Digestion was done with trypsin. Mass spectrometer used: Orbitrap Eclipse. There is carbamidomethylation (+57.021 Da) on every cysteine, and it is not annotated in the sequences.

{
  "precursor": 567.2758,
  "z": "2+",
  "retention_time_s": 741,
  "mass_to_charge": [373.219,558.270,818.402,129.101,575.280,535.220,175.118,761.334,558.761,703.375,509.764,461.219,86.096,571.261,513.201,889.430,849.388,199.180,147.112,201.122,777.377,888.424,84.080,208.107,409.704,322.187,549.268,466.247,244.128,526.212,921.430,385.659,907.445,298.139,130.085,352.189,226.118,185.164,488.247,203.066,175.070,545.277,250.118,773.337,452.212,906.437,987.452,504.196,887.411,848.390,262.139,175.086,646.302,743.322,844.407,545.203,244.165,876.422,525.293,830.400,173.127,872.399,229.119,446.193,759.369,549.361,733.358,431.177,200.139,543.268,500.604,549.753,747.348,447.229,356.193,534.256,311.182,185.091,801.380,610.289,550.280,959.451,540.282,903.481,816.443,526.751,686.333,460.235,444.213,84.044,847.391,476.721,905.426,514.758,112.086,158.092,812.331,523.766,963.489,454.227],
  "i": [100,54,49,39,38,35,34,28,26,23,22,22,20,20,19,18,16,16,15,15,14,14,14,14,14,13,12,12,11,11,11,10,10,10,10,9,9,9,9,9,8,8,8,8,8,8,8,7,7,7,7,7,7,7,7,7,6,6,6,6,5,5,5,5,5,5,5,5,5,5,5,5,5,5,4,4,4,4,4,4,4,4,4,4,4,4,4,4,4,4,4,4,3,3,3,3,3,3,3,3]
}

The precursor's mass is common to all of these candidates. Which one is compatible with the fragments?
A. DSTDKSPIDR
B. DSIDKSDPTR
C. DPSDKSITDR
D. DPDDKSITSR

Candidate B. The number of matched b and y ions is 5 for A, 14 for B, 3 for C and 3 for D.

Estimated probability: 0.99
Ions assigned: 373.219 is y3, 558.270 is parent-H2O^2, 818.402 is y7, 575.280 is y5, 175.118 is y1, 761.334 is b7, 558.761 is parent-NH3^2, 703.375 is y6, 509.764 is y9^2, 86.096 is imm L/I, 201.122 is int(SI), 84.080 is imm K-NH3, 409.704 is y7^2, 466.247 is y8^2, 244.128 is int(DK), 298.139 is b3-H2O, 352.189 is y6^2, 488.247 is y4, 203.066 is b2, 175.070 is a2, 646.302 is b6, 743.322 is b7-H2O, 173.127 is int(SI-CO), 229.119 is int(ID), 431.177 is b4, 356.193 is y3-NH3, 801.380 is y7-NH3, 112.086 is imm R-NH3, 158.092 is y1-NH3